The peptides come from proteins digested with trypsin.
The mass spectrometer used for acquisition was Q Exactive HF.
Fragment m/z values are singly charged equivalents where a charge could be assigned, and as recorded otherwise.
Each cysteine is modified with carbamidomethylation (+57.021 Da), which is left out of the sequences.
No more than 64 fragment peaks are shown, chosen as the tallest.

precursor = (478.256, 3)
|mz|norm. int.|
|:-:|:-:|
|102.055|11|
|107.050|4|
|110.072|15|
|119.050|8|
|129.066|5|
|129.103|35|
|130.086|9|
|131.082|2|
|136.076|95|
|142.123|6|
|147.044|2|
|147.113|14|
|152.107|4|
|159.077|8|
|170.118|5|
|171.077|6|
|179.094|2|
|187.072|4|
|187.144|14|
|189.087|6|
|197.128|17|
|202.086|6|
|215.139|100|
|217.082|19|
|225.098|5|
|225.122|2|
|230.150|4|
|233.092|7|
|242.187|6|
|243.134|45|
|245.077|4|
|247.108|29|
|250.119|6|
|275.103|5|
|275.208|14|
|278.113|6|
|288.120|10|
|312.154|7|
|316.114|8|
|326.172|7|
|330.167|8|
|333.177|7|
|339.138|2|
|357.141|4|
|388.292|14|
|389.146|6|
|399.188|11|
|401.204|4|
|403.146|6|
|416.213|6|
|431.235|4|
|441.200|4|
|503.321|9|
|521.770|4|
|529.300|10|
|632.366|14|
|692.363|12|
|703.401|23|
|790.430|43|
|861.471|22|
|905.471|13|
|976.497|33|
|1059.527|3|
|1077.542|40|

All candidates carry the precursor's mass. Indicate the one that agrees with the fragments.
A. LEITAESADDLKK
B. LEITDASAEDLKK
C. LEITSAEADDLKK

Which one? B, LEITDASAEDLKK. b and y ions matched to peaks: 8 for A, 12 for B and 7 for C.

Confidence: 99%
Fragment ions: 102.055 = imm. E | 129.103 = y(1)-H2O | 130.086 = y(1)-NH3 | 131.082 = int. AS-CO | 147.113 = y(1) | 159.077 = int. AS | 187.072 = int. DA | 189.087 = int. TD-CO | 215.139 = a(2) | 217.082 = int. TD | 225.122 = b(2)-H2O | 242.187 = int. LK | 243.134 = b(2) | 245.077 = int. ED | 275.208 = y(2) | 288.120 = int. TDA | 312.154 = int. ITD-H2O | 316.114 = int. AED | 330.167 = int. ITD | 388.292 = y(3) | 401.204 = int. ITDA | 403.146 = int. SAED | 431.235 = y(8)^2 | 503.321 = y(4) | 632.366 = y(5) | 703.401 = y(6) | 790.430 = y(7) | 861.471 = y(8) | 976.497 = y(9) | 1059.527 = y(10)-H2O | 1077.542 = y(10)